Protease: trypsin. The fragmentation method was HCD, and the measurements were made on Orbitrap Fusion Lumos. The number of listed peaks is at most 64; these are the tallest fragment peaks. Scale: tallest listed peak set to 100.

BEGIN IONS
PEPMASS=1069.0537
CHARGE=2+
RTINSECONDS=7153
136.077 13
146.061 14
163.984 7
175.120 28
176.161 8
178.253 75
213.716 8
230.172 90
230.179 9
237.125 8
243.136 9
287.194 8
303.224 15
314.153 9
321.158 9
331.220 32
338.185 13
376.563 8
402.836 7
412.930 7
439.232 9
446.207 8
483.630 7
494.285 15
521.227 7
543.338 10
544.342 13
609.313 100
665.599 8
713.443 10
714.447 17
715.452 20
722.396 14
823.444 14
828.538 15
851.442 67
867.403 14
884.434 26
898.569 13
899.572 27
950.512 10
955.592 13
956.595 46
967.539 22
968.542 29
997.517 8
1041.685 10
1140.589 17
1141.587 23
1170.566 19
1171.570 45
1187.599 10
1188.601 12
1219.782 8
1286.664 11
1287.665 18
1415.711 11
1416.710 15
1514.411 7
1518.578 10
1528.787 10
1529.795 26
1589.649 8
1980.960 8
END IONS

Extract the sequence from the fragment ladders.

Charge 2+ and m/z 1069.0537 put the neutral mass of the precursor at 2136.093 Da.

Beginning at water plus a proton (19.018), read the y ions from the C-terminus:
y1 175.120: +156.102 = R
y2 338.185: +163.065 = Y
y3 439.232: +101.047 = T
y? 884.434: +445.202 = a gap, left open
y? 997.517: +113.083 = L/I
y? 1187.599: +190.082 = W(+3.99)
y? 1286.664: +99.065 = V
y? 1415.711: +129.047 = E
y? 1528.787: +113.076 = L/I
Subtract the last y ion from the whole peptide (MH+): 608.31 = a gap, left open

b ions, from the N-terminus, starting at a proton (1.007):
b1 331.220: +330.213 = T with the terminal +229.16
b2 494.285: +163.065 = Y
b3 609.313: +115.028 = D
b4 722.396: +113.083 = L/I
b5 851.442: +129.046 = E
b6 950.512: +99.070 = V
b7 1140.589: +190.077 = W(+3.99)

Putting the steps together: [TMT6plex]-TYDLEVW[Trp->Kynurenin]L(445.202 Da)TYR. This is not a full sequence. Any L could be I.

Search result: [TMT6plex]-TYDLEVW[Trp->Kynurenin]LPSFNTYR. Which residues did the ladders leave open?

445.202 = PSFN (calculated 445.196)
Total: 2136.073 Da calculated, 2136.093 Da from the precursor.

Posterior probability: 0.90
Labelled peaks:
- 609.313: b3
- 230.172: whole tag
- 851.442: b5
- 331.220: b1
- 175.120: y1
- 884.434: y7
- 1141.587: b7 isotope
- 1170.566: y9-NH3
- 1287.665: y10 isotope
- 1140.589: b7
- 1416.710: y11 isotope
- 494.285: b2
- 303.224: a1
- 823.444: a5
- 722.396: b4
- 867.403: y7-NH3
- 136.077: Y immonium
- 338.185: y2
- 1188.601: y9 isotope
- 1286.664: y10
- 1415.711: y11
- 1528.787: y12
- 950.512: b6
- 1187.599: y9
- 439.232: y3
- 321.158: y2-NH3
- 446.207: internal PSFN
- 997.517: y8
- 521.227: internal YDLE